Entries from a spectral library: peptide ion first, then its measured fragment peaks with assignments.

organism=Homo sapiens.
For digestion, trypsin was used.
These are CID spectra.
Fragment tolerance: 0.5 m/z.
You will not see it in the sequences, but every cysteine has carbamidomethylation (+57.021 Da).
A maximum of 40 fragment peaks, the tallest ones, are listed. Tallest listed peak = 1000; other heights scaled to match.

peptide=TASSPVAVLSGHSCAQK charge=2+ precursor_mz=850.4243
507.55 / 119
523.23 / 141
593.30 / 303 = y5
596.24 / 206 = b7-H2O
625.34 / 735
668.62 / 212
677.55 / 964 = y13++
687.43 / 154
701.33 / 176
721.66 / 153
728.38 / 142
730.32 / 153 = y6
755.58 / 303
764.51 / 231 = y15++
782.87 / 124
787.38 / 636 = y7
788.29 / 296 = y7 13C
789.98 / 271
792.19 / 146
799.63 / 153
808.41 / 260 = b9-H2O
809.54 / 222
818.79 / 242
833.06 / 334
833.99 / 336
841.59 / 418 = p-H2O++
874.35 / 1000 = y8
875.36 / 117 = y8 13C
914.46 / 119
940.83 / 165
987.44 / 876 = y9
988.33 / 788
989.56 / 195
1086.61 / 402 = y10
1087.68 / 361
1157.56 / 314 = y11
1158.58 / 190 = y11 13C
1336.66 / 113 = b14-H2O or y13-NH3
1353.75 / 148 = y13
1354.49 / 278 = b14
Confidence in the match: 0.99